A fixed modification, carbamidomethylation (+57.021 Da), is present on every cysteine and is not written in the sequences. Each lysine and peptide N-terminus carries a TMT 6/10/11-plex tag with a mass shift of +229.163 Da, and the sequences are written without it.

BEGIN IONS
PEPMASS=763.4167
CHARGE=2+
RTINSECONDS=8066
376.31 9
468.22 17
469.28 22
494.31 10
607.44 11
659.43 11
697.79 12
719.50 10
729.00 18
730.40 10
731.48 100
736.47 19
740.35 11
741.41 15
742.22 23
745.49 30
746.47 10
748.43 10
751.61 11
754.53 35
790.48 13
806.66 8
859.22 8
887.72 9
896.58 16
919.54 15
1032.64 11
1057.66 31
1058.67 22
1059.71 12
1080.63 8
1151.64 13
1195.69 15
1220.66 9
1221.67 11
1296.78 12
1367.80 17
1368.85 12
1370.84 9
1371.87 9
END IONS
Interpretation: TYIQ[Deamidated]CIAAISR
Probability correct: 99%
Competing matches: none close
Modifications: deamidation on Q4
Elemental formula: C64[13C]4H113N16[15N]O20S
Calculated mass: 1524.8173 Da
Precursor error: +1.0 ppm
Protein: Cullin-associated NEDD8-dissociated protein 1 (CAND1, Q86VP6)
Residues: 233-243
Protein's organism: Homo sapiens
Measured neutral mass: 1524.819 Da
Order taken from the database: I6-A7, I9-R11
Fragment ions: 754.53 p-H2O++, 736.47 b4, 896.58 b5, 1195.69 y10, 919.54 y8, 1151.64 b8, 790.48 y7, 607.44 b3, 1032.64 y9, 494.31 b2, 719.50 b4-NH3, 1080.63 b7

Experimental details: Source species: Homo sapiens. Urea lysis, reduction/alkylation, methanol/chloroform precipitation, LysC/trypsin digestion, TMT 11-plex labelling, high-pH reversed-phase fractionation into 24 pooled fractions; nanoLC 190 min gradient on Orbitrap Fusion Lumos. Sample conditions: run type: fraction series; strain: Jurkat; material: cells; health: T-cell acute lymphoblastic leukemia cell line; time: 4 hours; tmt channels: vehicle (DMSO) x3, ALV1 1 µM, ALV2 1 µM; fraction: 19. Digest: trypsin. Mass spectrometer Orbitrap Fusion Lumos, fragmentation CID. Fragment masses are of low resolution, good to about 0.5 m/z.